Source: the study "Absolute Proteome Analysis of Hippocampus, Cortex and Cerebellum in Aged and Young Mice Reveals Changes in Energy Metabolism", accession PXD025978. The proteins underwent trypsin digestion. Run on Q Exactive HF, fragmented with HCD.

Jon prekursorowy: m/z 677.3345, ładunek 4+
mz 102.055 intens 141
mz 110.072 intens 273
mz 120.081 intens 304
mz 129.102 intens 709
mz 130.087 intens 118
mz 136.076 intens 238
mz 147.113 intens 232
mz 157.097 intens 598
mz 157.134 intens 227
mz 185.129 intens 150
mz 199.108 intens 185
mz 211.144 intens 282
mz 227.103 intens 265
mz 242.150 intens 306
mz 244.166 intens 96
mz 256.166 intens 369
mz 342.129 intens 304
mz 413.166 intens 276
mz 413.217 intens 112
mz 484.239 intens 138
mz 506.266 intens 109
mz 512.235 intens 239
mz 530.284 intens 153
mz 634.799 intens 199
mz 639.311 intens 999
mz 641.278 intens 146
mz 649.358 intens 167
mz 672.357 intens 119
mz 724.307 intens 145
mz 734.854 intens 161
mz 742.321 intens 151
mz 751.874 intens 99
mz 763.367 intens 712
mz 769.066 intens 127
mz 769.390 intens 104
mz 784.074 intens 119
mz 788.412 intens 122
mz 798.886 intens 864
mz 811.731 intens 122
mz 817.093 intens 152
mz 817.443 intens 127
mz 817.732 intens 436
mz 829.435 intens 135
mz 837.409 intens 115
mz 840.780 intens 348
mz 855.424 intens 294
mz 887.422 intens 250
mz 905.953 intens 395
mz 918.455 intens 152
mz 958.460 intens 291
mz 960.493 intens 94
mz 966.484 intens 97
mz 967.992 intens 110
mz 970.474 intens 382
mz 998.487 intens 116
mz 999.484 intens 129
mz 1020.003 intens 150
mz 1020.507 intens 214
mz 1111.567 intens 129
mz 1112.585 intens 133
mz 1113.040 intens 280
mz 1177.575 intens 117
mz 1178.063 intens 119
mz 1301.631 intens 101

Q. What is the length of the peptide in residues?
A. The peptide has 26 residues.

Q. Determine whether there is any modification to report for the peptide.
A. None to report.

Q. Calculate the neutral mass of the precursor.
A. Computed: 2705.309 Da. Method: (m/z − 1.00728) × 4.

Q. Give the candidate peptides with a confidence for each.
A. GVVPEDAVETLAGSLGTREADPEHEK
Reliability: 0.99

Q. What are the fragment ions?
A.
147.113,y1
413.217,y3
639.311,y5
634.799,y11++
734.854,y13++
763.367,y14++
798.886,y15++
855.424,y16++
905.953,y17++
970.474,y18++
1020.003,y19++
1113.040,y21++
817.732,y23+++
157.097,b2
256.166,b3
130.087,y1-NH3
967.992,b20-H2O++
129.102,a2
157.134,internal LA-CO
185.129,internal LA
199.108,internal PE-CO
227.103,internal PE
242.150,internal LAG
342.129,internal PED
413.166,internal PEDA
512.235,internal PEDAV
641.278,internal PEDAVE
102.055,E immonium
110.072,H immonium
1020.507,y19++ 13C